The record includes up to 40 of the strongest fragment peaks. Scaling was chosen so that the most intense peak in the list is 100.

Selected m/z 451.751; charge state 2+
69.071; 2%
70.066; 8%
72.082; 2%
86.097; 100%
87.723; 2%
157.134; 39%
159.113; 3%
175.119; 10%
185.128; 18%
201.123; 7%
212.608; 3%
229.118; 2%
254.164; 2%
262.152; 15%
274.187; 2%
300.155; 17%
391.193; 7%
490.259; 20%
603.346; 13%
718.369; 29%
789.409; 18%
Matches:
1. IADIVESR - 0.75
2. IADLVESR - 0.25
I/L variants: identical fragment masses.
Precursor neutral mass: 901.487 Da
Peak labels (best match):
72.082	imm V
86.097	imm L/I
157.134	a2
175.119	y1
185.128	b2
201.123	int DI-CO
229.118	int DI
262.152	y2
300.155	b3
391.193	y3
490.259	y4
603.346	y5
718.369	y6
789.409	y7

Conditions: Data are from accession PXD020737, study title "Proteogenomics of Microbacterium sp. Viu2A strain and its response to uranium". Source organism: Microbacterium sp. Proteins separated briefly by SDS-PAGE, excised as polyacrylamide bands, trypsin-digested; peptides analysed by nanoLC-MS/MS on a Q Exactive HF with a 180-min gradient. Conditions of this sample: strain: Viu2A. Proteins were cut into peptides with trypsin. These spectra were measured on Q Exactive HF.